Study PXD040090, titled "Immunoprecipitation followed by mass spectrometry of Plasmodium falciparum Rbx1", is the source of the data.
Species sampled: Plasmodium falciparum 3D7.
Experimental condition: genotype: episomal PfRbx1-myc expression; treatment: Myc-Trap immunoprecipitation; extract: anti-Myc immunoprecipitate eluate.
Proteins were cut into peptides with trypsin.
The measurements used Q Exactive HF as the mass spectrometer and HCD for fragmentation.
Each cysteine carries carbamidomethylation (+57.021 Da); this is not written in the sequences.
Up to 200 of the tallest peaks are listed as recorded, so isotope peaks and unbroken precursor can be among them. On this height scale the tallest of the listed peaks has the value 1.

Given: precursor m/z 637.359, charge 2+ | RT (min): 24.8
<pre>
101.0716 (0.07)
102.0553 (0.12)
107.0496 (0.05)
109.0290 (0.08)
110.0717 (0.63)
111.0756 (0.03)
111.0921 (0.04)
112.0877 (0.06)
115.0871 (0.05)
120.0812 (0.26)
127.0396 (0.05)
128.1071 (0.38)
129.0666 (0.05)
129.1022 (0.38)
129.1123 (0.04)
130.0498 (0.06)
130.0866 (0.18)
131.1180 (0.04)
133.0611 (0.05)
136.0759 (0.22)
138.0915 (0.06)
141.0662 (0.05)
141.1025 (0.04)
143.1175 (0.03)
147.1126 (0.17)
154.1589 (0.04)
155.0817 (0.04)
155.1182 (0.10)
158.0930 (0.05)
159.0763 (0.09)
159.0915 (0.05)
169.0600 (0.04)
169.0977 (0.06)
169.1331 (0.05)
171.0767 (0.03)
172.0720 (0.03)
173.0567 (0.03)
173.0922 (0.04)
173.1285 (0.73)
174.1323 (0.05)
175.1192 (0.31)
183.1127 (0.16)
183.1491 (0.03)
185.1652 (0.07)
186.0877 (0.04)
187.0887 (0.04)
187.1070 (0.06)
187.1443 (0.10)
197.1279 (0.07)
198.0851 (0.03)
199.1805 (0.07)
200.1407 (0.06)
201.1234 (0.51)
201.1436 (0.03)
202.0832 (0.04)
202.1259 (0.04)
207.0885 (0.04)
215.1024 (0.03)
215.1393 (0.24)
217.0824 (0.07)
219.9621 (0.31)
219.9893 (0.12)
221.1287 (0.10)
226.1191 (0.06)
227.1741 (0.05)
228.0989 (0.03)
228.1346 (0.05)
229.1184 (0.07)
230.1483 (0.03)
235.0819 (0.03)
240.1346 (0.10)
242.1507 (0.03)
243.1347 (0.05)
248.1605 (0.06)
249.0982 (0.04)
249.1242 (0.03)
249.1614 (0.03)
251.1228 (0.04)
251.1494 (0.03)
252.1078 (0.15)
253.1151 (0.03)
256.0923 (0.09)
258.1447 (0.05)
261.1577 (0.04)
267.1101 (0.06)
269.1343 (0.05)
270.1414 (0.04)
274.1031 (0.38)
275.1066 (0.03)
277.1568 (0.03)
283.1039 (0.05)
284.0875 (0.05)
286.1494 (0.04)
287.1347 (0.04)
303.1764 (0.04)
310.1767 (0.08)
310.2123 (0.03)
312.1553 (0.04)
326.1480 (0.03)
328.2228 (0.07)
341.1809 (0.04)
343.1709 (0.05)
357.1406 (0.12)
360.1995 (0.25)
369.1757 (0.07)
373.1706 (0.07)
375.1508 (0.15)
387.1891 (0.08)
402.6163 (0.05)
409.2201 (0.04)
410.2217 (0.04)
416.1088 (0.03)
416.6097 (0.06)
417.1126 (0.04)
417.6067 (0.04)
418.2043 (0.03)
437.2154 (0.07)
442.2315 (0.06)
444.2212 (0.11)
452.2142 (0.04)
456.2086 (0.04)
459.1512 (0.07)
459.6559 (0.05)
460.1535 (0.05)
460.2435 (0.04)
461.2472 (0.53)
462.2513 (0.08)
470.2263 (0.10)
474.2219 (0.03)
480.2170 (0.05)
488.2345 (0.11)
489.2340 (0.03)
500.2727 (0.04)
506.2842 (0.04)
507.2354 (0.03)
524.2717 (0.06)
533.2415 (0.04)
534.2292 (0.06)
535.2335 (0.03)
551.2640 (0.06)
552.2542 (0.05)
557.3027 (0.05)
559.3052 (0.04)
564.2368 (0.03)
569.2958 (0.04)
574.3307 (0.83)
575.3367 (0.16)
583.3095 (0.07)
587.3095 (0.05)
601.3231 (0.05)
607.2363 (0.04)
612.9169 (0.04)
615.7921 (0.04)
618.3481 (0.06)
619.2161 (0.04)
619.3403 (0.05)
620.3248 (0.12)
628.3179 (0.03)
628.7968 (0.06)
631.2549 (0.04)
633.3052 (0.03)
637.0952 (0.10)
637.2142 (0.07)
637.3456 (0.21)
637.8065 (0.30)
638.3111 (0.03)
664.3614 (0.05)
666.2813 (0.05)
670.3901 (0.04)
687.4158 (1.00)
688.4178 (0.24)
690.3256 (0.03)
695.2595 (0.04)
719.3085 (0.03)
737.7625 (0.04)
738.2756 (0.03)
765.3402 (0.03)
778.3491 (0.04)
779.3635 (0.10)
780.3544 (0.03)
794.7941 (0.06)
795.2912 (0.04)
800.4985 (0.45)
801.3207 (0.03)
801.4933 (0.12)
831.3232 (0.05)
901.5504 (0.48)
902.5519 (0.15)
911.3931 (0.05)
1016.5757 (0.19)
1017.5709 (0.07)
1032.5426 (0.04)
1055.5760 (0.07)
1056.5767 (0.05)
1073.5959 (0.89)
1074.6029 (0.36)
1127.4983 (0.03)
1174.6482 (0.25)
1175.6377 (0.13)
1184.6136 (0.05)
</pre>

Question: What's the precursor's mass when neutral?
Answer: Mass (neutral) 1272.703 Da, computed as (m/z − 1.00728) × 2.

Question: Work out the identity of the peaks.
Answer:
101.0716	Imm-Q
112.0877	Imm-R-NH3
129.1123	Imm-R
141.0662	TG-H2O internal
158.0930	y1-NH3
159.0763	TG internal
173.0567	GD internal
173.1285	a2
174.1323	a2 isotope
175.1192	y1
183.1127	b2-H2O
186.0877	GQ internal
187.1443	TL-CO internal
197.1279	TL-H2O internal
199.1805	LL-CO internal
201.1234	b2
202.1259	b2 isotope
215.1393	TL internal
217.0824	DT internal
227.1741	LL internal
230.1483	a3
240.1346	b3-H2O
256.0923	TGD-H2O internal
258.1447	b3
274.1031	TGD internal
275.1066	TGD internal isotope
286.1494	y2-NH3
287.1347	TGQ internal
303.1764	y2
310.2123	TLL-H2O internal
328.2228	TLL internal
343.1709	y3-NH3
360.1995	y3
373.1706	b4
375.1508	TGDT internal
387.1891	GDTL internal
444.2212	y4-NH3
456.2086	b5-H2O
461.2472	y4
462.2513	y4 isotope
474.2219	b5
500.2727	y9-NH3^2
557.3027	y5-NH3
559.3052	a6
569.2958	b6-H2O
574.3307	y5
575.3367	y5 isotope
587.3095	b6
670.3901	y6-NH3
687.4158	y6
688.4178	y6 isotope
800.4985	y7
901.5504	y8
902.5519	y8 isotope
1016.5757	y9
1017.5709	y9 isotope
1055.5760	y10-H2O
1056.5767	y10-H2O isotope
1073.5959	y10
1074.6029	y10 isotope
1174.6482	y11

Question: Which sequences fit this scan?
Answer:
- VTGDTLLLTGQR	99%

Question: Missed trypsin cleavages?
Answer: The peptide contains none.

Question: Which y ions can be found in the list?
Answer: y1, y2, y3, y4, y5, y6, y7, y8, y9, y10 and y11.